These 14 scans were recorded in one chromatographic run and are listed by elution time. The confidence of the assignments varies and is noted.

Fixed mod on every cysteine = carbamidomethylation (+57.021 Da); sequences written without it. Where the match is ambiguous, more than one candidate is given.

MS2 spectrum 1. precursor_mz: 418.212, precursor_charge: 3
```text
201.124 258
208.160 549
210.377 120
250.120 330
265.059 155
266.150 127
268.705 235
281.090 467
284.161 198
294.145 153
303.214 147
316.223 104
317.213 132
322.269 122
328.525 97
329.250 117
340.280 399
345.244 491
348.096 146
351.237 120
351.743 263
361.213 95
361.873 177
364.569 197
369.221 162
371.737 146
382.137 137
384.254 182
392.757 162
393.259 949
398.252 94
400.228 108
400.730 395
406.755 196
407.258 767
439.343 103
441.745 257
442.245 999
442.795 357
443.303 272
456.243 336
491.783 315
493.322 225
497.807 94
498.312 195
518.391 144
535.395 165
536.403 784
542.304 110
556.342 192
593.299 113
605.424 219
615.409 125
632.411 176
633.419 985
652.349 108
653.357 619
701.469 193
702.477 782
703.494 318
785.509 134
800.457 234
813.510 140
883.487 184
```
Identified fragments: {"208.160": "y2 +GK(+4)", "340.280": "y3 +K(+4)", "536.403": "y5 +PV", "268.705": "y5²⁺", "800.457": "y7 +PS(ph)", "400.730": "y7²⁺", "322.269": "y3-H2O", "605.424": "y6-H3PO4", "303.214": "y6-H3PO4²⁺", "702.477": "y7-H3PO4", "351.743": "y7-H3PO4²⁺", "883.487": "y8-H3PO4", "442.245": "y8-H3PO4²⁺", "491.783": "y9-H3PO4²⁺", "542.304": "y10-H3PO4²⁺", "329.250": "int. PVK(+4)", "382.137": "int. TVT(ph)", "593.299": "int. PS(ph)PVK(+4)"}
Likeliest peptide: ATVT(ph)PS(ph)PVK(+4)GK(+4) (98%)
Backbone bonds with an ion: 4 of 10

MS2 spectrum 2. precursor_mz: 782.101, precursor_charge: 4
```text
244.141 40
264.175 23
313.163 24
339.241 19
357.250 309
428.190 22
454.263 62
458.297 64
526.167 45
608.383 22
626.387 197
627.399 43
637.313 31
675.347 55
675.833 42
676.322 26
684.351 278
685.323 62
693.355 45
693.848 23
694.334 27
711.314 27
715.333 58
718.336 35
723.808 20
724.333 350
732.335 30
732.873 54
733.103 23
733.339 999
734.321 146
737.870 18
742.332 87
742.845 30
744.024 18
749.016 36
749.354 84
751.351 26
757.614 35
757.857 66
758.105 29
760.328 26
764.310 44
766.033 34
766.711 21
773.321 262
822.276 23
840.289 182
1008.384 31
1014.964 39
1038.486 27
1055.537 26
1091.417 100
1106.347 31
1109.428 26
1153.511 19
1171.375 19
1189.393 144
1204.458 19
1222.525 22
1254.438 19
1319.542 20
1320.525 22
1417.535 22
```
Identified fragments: {"637.313": "y9", "694.334": "y10 +G", "751.351": "y11 +G", "1014.964": "y25²⁺", "766.033": "y28³⁺ +PGI", "723.808": "y32⁴⁺", "454.263": "b4-H3PO4", "732.335": "b6-H3PO4", "757.614": "precursor-H3PO4⁴⁺"}
Likeliest peptide: R(+6)AHT(ph)PT(ph)PGIYMGR(+6)PTHSGGGGGGGGGGGGGGGGR(+6) (45%) or R(+6)AHT(ph)PTPGIYMGR(+6)PTHS(ph)GGGGGGGGGGGGGGGGR(+6) (5%) or anything else (50%)
The fragments leave the site open.

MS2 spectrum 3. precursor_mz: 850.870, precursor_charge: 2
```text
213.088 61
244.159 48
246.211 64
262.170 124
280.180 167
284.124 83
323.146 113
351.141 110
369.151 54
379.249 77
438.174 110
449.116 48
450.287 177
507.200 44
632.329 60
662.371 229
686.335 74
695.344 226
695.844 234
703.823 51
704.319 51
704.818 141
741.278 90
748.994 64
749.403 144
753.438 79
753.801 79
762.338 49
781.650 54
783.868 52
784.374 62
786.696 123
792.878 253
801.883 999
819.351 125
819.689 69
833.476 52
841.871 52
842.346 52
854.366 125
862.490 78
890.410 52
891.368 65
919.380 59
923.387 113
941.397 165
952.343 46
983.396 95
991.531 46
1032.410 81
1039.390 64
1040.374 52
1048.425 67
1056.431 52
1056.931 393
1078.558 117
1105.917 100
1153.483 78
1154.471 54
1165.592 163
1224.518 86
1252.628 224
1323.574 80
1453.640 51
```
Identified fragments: {"280.180": "y2 +EK(+4)", "379.249": "y3 +V", "450.287": "y4 +A", "662.371": "y6 +PD", "749.403": "y7 +S", "862.490": "y8 +L", "991.531": "y9 +E", "1078.558": "y10 +S", "1165.592": "y11 +S", "1252.628": "y12 +S", "695.344": "y13²⁺ +H", "449.116": "b4", "952.343": "b9", "1039.390": "b10 +S", "262.170": "y2-H2O", "686.335": "y13-H2O²⁺", "351.141": "b4-H3PO4", "438.174": "b5-H3PO4", "741.278": "b8-H3PO4", "854.366": "b9-H3PO4", "941.397": "b10-H3PO4", "1153.483": "b12-H3PO4", "1224.518": "b13-H3PO4", "1323.574": "b14-H3PO4", "801.883": "precursor-H3PO4²⁺", "841.871": "precursor-H2O²⁺", "842.346": "precursor-NH3²⁺", "213.088": "int. PD", "284.124": "int. PDA", "369.151": "int. SGHS", "695.844": "y13²⁺ iso1"}
Likeliest peptide: S(ph)SGHSSSELSPDAVEK(+4) (50%) or SS(ph)GHSSSELSPDAVEK(+4) (50%)
The fragments leave the site open.

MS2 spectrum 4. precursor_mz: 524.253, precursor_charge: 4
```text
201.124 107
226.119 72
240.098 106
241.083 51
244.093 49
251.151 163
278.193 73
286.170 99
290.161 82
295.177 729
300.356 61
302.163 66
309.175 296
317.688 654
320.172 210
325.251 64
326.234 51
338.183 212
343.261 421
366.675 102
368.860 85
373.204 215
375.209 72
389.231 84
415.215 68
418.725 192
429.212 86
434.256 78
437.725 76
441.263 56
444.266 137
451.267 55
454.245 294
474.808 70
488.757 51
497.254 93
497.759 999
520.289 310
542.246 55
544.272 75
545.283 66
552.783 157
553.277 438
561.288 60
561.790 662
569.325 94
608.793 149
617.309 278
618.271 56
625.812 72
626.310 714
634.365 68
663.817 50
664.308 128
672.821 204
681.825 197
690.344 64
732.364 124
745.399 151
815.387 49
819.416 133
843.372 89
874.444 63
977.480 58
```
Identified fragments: {"343.261": "y2 +R(+6)R(+6)", "375.209": "y5²⁺ +YQD", "418.725": "y6²⁺ +S", "454.245": "y7²⁺ +A", "497.759": "y8²⁺ +S", "561.790": "y9²⁺ +Q", "626.310": "y10²⁺ +E", "690.344": "y11²⁺ +Q", "201.124": "b2 +SL", "338.183": "b3 +H", "451.267": "b4 +L", "618.271": "b5 +S(ph)", "843.372": "b7 +PQ", "325.251": "y2-H2O", "326.234": "y2-NH3", "441.263": "y3-NH3", "569.325": "y4-NH3", "819.416": "y6-NH3", "977.480": "y8-NH3", "488.757": "y8-H2O²⁺", "552.783": "y9-H2O²⁺", "553.277": "y9-NH3²⁺", "617.309": "y10-H2O²⁺", "681.825": "y11-NH3²⁺", "320.172": "b3-H2O", "520.289": "b5-H3PO4", "309.175": "b6-H3PO4²⁺", "745.399": "b7-H3PO4", "373.204": "b7-H3PO4²⁺", "874.444": "b8-H3PO4", "437.725": "b8-H3PO4²⁺", "815.387": "a7", "226.119": "int. PQ", "244.093": "int. QD", "251.151": "int. LH"}
Likeliest peptide: SLHLS(ph)PQEQSASYQDR(+6)R(+6) (99%)
Backbone bonds with an ion: 12 of 16

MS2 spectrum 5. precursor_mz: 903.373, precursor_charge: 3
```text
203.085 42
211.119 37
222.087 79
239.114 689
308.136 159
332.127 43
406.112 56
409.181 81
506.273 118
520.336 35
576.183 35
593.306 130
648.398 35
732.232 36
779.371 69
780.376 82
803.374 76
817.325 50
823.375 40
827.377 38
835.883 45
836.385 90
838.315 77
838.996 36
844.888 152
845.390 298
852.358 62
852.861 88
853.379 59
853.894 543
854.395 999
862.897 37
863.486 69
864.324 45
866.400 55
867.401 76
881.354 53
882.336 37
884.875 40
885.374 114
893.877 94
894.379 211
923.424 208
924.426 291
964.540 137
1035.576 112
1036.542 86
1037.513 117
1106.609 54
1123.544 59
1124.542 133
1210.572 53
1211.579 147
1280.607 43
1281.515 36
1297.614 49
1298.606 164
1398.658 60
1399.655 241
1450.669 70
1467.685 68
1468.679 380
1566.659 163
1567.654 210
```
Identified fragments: {"520.336": "y4", "648.398": "y5 +Q", "863.486": "y7 +SQ", "964.540": "y8 +T", "1035.576": "y9 +A", "1106.609": "y10 +A", "823.375": "y15²⁺", "203.085": "b2 +MA", "332.127": "b3 +E"}
Likeliest peptide: MAEES(ph)SSSSSSSS(ph)PTAATSQQQQLK(+4) (10%) or MAEESS(ph)SSSSSSS(ph)PTAATSQQQQLK(+4) (10%) or MAEESSSSSSSS(ph)S(ph)PTAATSQQQQLK(+4) (5%) or MAEESSS(ph)SSSSSS(ph)PTAATSQQQQLK(+4) (5%) or anything else (70%)
The fragments leave the site open.

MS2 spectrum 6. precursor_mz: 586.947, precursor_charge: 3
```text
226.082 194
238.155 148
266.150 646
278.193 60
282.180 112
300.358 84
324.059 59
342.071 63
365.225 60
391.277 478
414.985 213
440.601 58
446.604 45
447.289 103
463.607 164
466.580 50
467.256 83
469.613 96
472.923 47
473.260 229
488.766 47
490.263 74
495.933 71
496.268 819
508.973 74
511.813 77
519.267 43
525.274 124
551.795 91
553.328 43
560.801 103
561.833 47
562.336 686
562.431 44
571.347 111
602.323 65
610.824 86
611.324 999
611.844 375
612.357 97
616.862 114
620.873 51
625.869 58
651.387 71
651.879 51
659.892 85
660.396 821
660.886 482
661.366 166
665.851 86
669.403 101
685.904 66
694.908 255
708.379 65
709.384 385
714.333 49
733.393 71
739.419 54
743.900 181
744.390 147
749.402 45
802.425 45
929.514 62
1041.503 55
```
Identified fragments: {"391.277": "y3 +PIR(+6)", "560.801": "y9²⁺", "611.324": "y10²⁺ +T", "709.384": "y12²⁺ +PV", "473.260": "y12³⁺", "342.071": "b3 +SSS(ph)", "447.289": "y8-H3PO4²⁺", "511.813": "y9-H3PO4²⁺", "551.795": "y9-H2O²⁺", "562.336": "y10-H3PO4²⁺", "602.323": "y10-H2O²⁺", "660.396": "y12-H3PO4²⁺", "743.900": "y13-H3PO4²⁺", "324.059": "b3-H2O"}
Likeliest peptide: SSS(ph)PVTELASR(+6)S(ph)PIR(+6) (75%) or SSS(ph)PVTELAS(ph)R(+6)SPIR(+6) (10%) or anything else (15%)
The fragments leave the site open.

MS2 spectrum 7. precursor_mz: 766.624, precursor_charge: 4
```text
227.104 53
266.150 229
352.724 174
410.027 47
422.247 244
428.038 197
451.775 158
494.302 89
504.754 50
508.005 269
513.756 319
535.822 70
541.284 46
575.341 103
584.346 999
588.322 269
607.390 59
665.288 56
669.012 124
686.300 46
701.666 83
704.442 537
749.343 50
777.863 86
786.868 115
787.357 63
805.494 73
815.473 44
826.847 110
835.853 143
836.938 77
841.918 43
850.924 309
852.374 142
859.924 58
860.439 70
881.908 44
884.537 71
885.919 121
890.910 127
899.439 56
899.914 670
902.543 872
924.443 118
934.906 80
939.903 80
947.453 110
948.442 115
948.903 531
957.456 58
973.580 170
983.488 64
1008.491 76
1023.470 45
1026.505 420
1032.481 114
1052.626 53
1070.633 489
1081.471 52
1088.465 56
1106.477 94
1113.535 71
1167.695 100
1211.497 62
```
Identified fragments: {"494.302": "y4", "607.390": "y5 +L", "704.442": "y6 +P", "352.724": "y6²⁺", "805.494": "y7 +T", "902.543": "y8 +P", "451.775": "y8²⁺", "973.580": "y9 +A", "1070.633": "y10 +P", "535.822": "y10²⁺", "1167.695": "y11 +P", "584.346": "y11²⁺", "422.247": "b4", "686.300": "b6 +PS(ph)", "835.853": "b15²⁺", "948.903": "b17²⁺ +PE", "665.288": "b18³⁺ +P", "1081.471": "b20²⁺ +PA", "787.357": "b22³⁺ +PT", "884.537": "y8-H2O", "1052.626": "y10-H2O", "575.341": "y11-H2O²⁺", "588.322": "b6-H3PO4", "852.374": "b8-H3PO4", "786.868": "b15-H3PO4²⁺", "826.847": "b15-H2O²⁺", "899.914": "b17-H3PO4²⁺", "939.903": "b17-H2O²⁺", "948.442": "b18-H3PO4²⁺", "1032.481": "b20-H3PO4²⁺", "227.104": "int. PE", "266.150": "int. PPA"}
Likeliest peptide: SATR(+6)PS(ph)PS(ph)PER(+6)SSTGPEPPAPTPLLAER(+6) (75%) or SATR(+6)PS(ph)PSPER(+6)SS(ph)TGPEPPAPTPLLAER(+6) (5%) or SATR(+6)PS(ph)PSPER(+6)S(ph)STGPEPPAPTPLLAER(+6) (5%) or anything else (15%)
The fragments leave the site open.

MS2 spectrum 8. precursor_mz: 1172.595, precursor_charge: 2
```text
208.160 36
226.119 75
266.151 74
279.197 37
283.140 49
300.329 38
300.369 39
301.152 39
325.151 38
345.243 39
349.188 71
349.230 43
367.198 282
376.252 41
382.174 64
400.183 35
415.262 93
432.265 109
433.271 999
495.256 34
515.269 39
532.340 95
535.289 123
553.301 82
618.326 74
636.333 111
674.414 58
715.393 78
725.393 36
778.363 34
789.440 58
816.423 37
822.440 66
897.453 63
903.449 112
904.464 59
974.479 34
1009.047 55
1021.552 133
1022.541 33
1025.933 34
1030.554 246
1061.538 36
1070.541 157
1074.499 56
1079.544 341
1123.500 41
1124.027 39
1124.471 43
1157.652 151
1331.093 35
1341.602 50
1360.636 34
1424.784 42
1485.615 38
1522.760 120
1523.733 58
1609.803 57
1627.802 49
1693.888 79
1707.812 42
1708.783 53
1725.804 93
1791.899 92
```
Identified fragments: {"208.160": "y2 +GK(+4)", "279.197": "y3 +A", "433.271": "y5 +PG", "532.340": "y6 +V", "674.414": "y8 +AA", "789.440": "y9 +D", "1157.652": "y13", "1522.760": "y16 +PTS(ph)", "1791.899": "y19 +PAT", "1079.544": "y23²⁺", "553.301": "b6", "822.440": "b9 +PAT", "1424.784": "y16-H3PO4", "1693.888": "y19-H3PO4", "1030.554": "y23-H3PO4²⁺", "1070.541": "y23-H2O²⁺", "266.151": "b3-H2O", "535.289": "b6-H2O", "226.119": "int. PGA", "283.140": "int. PGAG", "367.198": "int. PPAT"}
Likeliest peptide: SVPPATPATPTS(ph)PATVDAAVPGAGK(+4) (85%) or SVPPATPATPT(ph)SPATVDAAVPGAGK(+4) (5%)
The fragments leave the site open.
Backbone bonds with an ion: 10 of 24

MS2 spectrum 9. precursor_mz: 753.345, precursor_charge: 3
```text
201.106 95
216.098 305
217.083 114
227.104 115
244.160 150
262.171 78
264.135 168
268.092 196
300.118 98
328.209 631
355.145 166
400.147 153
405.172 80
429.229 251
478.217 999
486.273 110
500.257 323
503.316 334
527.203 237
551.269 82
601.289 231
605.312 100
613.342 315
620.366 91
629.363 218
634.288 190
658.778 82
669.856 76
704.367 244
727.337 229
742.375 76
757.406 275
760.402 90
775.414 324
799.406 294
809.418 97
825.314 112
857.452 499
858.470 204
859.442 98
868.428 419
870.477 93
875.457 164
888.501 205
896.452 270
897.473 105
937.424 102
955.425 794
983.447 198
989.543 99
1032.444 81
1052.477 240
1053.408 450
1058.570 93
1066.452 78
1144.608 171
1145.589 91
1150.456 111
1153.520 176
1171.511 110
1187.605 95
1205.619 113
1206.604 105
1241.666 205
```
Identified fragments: {"405.172": "y3 +SS(ph)K(+4)", "601.289": "y5 +PV", "825.314": "y7 +GS(ph)", "1053.408": "y9 +PM", "527.203": "y9²⁺", "262.171": "b2 +EK(+4)", "605.312": "b5 +EVD", "775.414": "b7 +GL", "888.501": "b8 +L", "989.543": "b9 +T", "1205.619": "b11 +SE", "503.316": "y5-H3PO4", "727.337": "y7-H3PO4", "955.425": "y9-H3PO4", "478.217": "y9-H3PO4²⁺", "1171.511": "y11-H3PO4", "244.160": "b2-H2O", "757.406": "b7-H2O", "870.477": "b8-H2O", "486.273": "b9-H2O²⁺", "1058.570": "b10-H2O", "1187.605": "b11-H2O", "217.083": "int. SE", "227.104": "int. EP"}
Likeliest peptide: EK(+4)EVDGLLTSEPMGS(ph)PVSS(ph)K(+4) (55%) or EK(+4)EVDGLLTSEPMGS(ph)PVS(ph)SK(+4) (30%)
The fragments leave the site open.

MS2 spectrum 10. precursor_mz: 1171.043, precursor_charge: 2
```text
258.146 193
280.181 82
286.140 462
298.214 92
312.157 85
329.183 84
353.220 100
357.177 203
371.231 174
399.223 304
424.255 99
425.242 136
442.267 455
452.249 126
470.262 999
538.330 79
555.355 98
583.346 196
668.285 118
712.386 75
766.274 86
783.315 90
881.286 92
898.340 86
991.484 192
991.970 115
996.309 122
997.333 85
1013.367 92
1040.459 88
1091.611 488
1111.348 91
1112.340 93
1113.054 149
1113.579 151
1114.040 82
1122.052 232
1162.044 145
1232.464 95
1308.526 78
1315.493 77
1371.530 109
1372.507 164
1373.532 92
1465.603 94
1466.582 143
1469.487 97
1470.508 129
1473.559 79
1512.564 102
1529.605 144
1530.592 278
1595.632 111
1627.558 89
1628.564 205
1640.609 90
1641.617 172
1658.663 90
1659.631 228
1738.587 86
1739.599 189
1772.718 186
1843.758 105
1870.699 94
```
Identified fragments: {"1091.611": "y10", "1040.459": "y18²⁺", "991.484": "y18-H3PO4²⁺", "1232.464": "b10-H2O", "1465.603": "b13-H3PO4", "1122.052": "precursor-H3PO4²⁺", "1162.044": "precursor-H2O²⁺"}
Likeliest peptide: EK(+4)PS(ph)YDTETDPSEGLMNVLK(+4) (30%) or EK(+4)PSY(ph)DTETDPSEGLMNVLK(+4) (10%) or EK(+4)PSYDTET(ph)DPSEGLMNVLK(+4) (10%) or EK(+4)PSYDT(ph)ETDPSEGLMNVLK(+4) (10%) or anything else (40%)
The fragments leave the site open.

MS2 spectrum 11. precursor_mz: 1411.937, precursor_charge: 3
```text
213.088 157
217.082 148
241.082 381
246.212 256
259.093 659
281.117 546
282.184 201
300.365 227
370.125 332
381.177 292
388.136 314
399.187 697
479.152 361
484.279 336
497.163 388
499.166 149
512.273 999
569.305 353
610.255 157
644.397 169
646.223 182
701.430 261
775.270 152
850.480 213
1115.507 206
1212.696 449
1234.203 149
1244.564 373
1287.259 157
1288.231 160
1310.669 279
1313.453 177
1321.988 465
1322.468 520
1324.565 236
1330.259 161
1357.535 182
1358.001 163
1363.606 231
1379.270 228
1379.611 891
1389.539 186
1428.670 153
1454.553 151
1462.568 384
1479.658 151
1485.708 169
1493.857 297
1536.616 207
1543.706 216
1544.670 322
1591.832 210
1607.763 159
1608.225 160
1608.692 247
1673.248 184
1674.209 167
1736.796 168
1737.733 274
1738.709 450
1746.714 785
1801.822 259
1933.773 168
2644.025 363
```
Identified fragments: {"1321.988": "y21²⁺", "1462.568": "y24²⁺ +PLA", "1746.714": "y29²⁺", "497.163": "b4", "610.255": "b5 +I", "1310.669": "b11", "1591.832": "b14 +PLA", "259.093": "y2-H2O", "388.136": "y3-H2O", "646.223": "y5-H2O", "775.270": "y6-H2O", "1313.453": "y21-NH3²⁺", "1737.733": "y29-H2O²⁺", "399.187": "b4-H3PO4", "479.152": "b4-H2O", "512.273": "b5-H3PO4", "644.397": "b6-H3PO4", "1212.696": "b11-H3PO4", "1493.857": "b14-H3PO4", "1485.708": "b26-H3PO4²⁺", "1607.763": "b28-H3PO4²⁺", "1736.796": "b30-H3PO4²⁺", "1379.270": "precursor-H3PO4³⁺", "217.082": "int. SE", "246.212": "int. IK(+4)", "282.184": "int. PLA", "569.305": "int. PPNLF", "1379.611": "precursor-H3PO4³⁺ iso1"}
Likeliest peptide: S(ph)ISEIK(+4)PPNLFPLAPQEITHCHDEDDDEEEEEEEE (35%) or SIS(ph)EIK(+4)PPNLFPLAPQEITHCHDEDDDEEEEEEEE (25%) or anything else (40%)
The fragments leave the site open.

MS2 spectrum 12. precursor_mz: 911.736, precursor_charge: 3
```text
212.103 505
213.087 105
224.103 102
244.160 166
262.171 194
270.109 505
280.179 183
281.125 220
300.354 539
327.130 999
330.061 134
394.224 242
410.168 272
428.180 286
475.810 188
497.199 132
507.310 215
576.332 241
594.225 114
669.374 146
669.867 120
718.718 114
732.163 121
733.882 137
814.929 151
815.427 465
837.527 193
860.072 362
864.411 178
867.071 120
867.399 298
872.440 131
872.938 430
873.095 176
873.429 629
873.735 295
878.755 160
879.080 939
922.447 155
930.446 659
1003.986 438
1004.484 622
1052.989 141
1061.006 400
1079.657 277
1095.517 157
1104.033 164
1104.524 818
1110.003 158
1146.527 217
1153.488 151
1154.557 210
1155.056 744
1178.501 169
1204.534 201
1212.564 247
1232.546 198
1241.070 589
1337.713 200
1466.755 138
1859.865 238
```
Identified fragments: {"280.179": "y2 +EK(+4)", "394.224": "y3 +N", "507.310": "y4 +I", "864.411": "y13²⁺", "1052.989": "y16²⁺ +FDD", "1110.003": "y17²⁺ +N", "212.103": "b3 +GPG", "327.130": "b4 +D", "428.180": "b5 +T", "262.171": "y2-H2O", "576.332": "y5-H3PO4", "837.527": "y7-H3PO4", "475.810": "y8-H3PO4²⁺", "1079.657": "y9-H3PO4", "1337.713": "y11-H3PO4", "669.374": "y11-H3PO4²⁺", "1466.755": "y12-H3PO4", "733.882": "y12-H3PO4²⁺", "815.427": "y13-H3PO4²⁺", "872.938": "y14-H3PO4²⁺", "1859.865": "y15-H3PO4", "930.446": "y15-H3PO4²⁺", "1003.986": "y16-H3PO4²⁺", "1061.006": "y17-H3PO4²⁺", "1104.524": "y18-H3PO4²⁺", "1155.056": "y19-H3PO4²⁺", "1212.564": "y20-H3PO4²⁺", "1241.070": "y21-H3PO4²⁺", "410.168": "b5-H2O", "497.199": "b6-H2O", "1178.501": "b21-H3PO4²⁺", "879.080": "precursor-H3PO4³⁺", "270.109": "int. PGD", "1004.484": "y16-H3PO4²⁺ iso1"}
Likeliest peptide: GPGDTSNFDDYEEEEIR(+6)VS(ph)INEK(+4) (98%)
Backbone bonds with an ion: 9 of 22

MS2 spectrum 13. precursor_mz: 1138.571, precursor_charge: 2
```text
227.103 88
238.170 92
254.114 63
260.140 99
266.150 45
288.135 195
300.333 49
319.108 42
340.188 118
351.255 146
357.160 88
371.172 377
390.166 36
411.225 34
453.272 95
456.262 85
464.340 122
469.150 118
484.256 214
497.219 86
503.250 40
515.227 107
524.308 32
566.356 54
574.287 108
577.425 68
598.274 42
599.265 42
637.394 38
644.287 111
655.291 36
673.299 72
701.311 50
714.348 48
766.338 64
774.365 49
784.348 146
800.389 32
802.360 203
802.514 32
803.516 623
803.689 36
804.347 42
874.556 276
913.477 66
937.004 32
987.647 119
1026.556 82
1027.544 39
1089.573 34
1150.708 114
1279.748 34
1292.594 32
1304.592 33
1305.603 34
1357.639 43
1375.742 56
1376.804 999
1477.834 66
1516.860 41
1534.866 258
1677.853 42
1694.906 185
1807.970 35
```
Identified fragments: {"238.170": "y2 +SK(+4)", "351.255": "y3 +L", "464.340": "y4 +I", "577.425": "y5 +I", "803.516": "y7 +PE", "874.556": "y8 +A", "987.647": "y9 +L", "1150.708": "y10 +Y", "1279.748": "y11 +E", "1376.804": "y12 +P", "1477.834": "y13 +T", "1534.866": "y14 +G", "1694.906": "y15 +C", "1807.970": "y16 +L", "288.135": "b2 +TW", "469.150": "b3 +T(ph)", "1516.860": "y14-H2O", "1677.853": "y15-NH3", "371.172": "b3-H3PO4", "484.256": "b4-H3PO4", "644.287": "b5-H3PO4", "701.311": "b6-H3PO4", "802.360": "b7-H3PO4", "1304.592": "b11-H3PO4", "260.140": "a2", "1089.573": "precursor-H3PO4²⁺", "227.103": "int. PE", "319.108": "int. CGT", "340.188": "int. PEI", "390.166": "int. PEY", "411.225": "int. LAPE", "453.272": "int. PEII", "503.250": "int. PEYL", "566.356": "int. PEIIL", "574.287": "int. PEYLA", "1305.603": "b11-H3PO4 iso1"}
Likeliest peptide: TWT(ph)LCGTPEYLAPEIILSK(+4) (95%) or T(ph)WTLCGTPEYLAPEIILSK(+4) (5%)
The fragments leave the site open.
Backbone bonds with an ion: 15 of 18

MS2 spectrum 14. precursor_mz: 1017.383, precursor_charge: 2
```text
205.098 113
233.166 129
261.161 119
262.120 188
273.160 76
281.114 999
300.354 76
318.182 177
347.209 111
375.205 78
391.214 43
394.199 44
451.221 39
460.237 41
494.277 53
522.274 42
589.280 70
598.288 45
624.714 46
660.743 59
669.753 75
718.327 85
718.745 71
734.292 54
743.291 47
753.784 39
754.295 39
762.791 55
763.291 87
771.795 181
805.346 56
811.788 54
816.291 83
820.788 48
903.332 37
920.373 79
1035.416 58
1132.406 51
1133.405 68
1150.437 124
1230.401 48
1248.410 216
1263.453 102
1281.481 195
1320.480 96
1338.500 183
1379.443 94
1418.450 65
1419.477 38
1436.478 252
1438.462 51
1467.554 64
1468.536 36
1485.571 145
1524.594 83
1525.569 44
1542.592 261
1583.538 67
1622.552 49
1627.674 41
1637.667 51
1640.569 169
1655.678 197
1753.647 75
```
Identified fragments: {"281.114": "y2 +FD", "394.199": "y3 +L", "451.221": "y4 +G", "598.288": "y5 +F", "391.214": "b3 +K(+4)EE", "816.291": "b6 +S(ph)EE", "903.332": "b7 +S", "1248.410": "b10 +DDD", "624.714": "b10²⁺", "1379.443": "b11 +M", "1436.478": "b12 +G", "718.745": "b12²⁺", "1583.538": "b13 +F", "1640.569": "b14 +G", "820.788": "b14²⁺", "1753.647": "b15 +L", "460.237": "b4-H3PO4", "589.280": "b5-H3PO4", "718.327": "b6-H3PO4", "805.346": "b7-H3PO4", "920.373": "b8-H3PO4", "1035.416": "b9-H3PO4", "1150.437": "b10-H3PO4", "1230.401": "b10-H2O", "1281.481": "b11-H3PO4", "1338.500": "b12-H3PO4", "1418.450": "b12-H2O", "669.753": "b12-H3PO4²⁺", "1485.571": "b13-H3PO4", "743.291": "b13-H3PO4²⁺", "1542.592": "b14-H3PO4", "1622.552": "b14-H2O", "771.795": "b14-H3PO4²⁺", "811.788": "b14-H2O²⁺", "1655.678": "b15-H3PO4", "205.098": "int. GF", "233.166": "int. LF-CO", "261.161": "int. LF", "262.120": "int. GFG", "318.182": "int. FGL", "375.205": "int. GFGL"}
Likeliest peptide: K(+4)EES(ph)EESDDDMGFGLFD (98%)
Backbone bonds with an ion: 9 of 16

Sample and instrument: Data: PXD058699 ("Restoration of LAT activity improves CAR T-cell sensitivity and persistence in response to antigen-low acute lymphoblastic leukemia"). The sample was sourced from Homo sapiens. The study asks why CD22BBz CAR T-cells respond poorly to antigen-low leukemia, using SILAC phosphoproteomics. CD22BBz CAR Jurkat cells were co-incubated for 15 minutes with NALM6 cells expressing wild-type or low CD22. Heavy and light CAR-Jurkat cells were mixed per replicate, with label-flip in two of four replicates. Proteins were proteolysed with trypsin. Acquired on Q Exactive HF-X with HCD.